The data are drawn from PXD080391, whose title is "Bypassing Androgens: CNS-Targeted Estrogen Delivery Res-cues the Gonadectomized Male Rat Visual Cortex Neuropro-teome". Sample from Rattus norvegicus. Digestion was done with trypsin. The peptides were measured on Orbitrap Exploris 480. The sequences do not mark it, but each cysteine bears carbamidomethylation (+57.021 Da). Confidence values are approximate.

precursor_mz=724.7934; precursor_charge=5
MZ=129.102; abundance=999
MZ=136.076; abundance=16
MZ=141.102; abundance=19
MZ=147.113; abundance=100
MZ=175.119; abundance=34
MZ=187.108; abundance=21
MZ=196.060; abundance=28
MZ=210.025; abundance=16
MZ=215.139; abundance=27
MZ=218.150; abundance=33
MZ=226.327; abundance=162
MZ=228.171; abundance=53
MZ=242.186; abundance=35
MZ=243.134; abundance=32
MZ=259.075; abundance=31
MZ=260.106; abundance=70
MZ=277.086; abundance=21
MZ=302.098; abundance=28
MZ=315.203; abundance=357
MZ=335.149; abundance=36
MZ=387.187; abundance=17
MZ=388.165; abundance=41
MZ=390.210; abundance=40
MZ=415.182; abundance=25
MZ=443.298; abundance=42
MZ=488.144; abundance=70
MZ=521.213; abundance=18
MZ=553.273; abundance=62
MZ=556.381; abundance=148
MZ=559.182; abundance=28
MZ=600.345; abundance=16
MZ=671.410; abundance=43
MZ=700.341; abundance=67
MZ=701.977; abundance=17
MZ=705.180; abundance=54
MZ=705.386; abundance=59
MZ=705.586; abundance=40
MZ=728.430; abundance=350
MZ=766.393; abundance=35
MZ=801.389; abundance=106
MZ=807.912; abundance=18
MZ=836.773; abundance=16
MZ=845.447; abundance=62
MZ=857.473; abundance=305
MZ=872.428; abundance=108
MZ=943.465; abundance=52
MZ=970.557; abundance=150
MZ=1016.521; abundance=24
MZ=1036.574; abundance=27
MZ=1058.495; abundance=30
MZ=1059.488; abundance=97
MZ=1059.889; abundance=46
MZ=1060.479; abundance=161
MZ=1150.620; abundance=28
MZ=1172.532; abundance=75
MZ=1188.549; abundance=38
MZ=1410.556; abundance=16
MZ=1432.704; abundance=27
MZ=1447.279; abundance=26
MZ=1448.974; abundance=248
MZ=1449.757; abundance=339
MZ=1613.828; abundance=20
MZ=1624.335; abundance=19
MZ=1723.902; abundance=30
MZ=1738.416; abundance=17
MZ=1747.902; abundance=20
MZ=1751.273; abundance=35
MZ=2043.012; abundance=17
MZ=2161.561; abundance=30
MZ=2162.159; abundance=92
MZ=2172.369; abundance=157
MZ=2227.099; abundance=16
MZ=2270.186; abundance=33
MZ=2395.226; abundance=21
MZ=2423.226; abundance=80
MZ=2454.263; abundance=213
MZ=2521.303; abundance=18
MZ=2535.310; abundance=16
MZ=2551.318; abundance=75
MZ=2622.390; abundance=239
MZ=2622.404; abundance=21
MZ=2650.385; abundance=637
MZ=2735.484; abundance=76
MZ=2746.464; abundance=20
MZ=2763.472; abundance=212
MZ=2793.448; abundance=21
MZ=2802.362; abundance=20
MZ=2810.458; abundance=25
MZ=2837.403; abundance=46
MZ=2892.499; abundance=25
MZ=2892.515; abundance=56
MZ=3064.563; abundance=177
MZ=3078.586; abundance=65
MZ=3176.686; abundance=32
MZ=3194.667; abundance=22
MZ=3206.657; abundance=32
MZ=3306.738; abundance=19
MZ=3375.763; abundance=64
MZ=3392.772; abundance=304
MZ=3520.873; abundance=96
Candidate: VKTDRPLPENPYHSRPRPEPSPVIEGDLKPAK, very high, 99%
Formula: C161H259N47O48; Precursor error: +1.0 ppm; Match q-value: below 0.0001; Protein: NADH dehydrogenase [ubiquinone] 1 alpha subcomplex subunit 8 (Ndufa8, F7EXQ7); Residues: 182-213; Species: Rattus norvegicus; Observed mass: 3618.931 Da; Order not shown by the fragments: T3-D4, P6-L7, P8-E9, P11-E19, P20-S21
Marked peaks: y1-H2O at 129.102; immonium Y at 136.076; y1 at 147.113; int(IE-CO) at 215.139; y2 at 218.150; b2 at 228.171; int(LK) at 242.186; int(IE) at 243.134; int(EGD) at 302.098; y3 at 315.203; int(IEGD) at 415.182; y4 at 443.298; y5 at 556.381; b5 at 600.345; y6 at 671.410; y7 at 728.430; y8 at 857.473; y9 at 970.557; b9 at 1036.574; b28+++ at 1059.889; b10 at 1150.620; b19 at 2270.186; b21 at 2454.263; b22 at 2551.318; a23 at 2622.390; b23 at 2650.385; a24 at 2735.484; b24-NH3 at 2746.464; b24 at 2763.472; y25-NH3 at 2793.448; y25 at 2810.458; b25 at 2892.515; b27 at 3064.563; y28 at 3176.686; y30-NH3 at 3375.763; y30 at 3392.772; y31 at 3520.873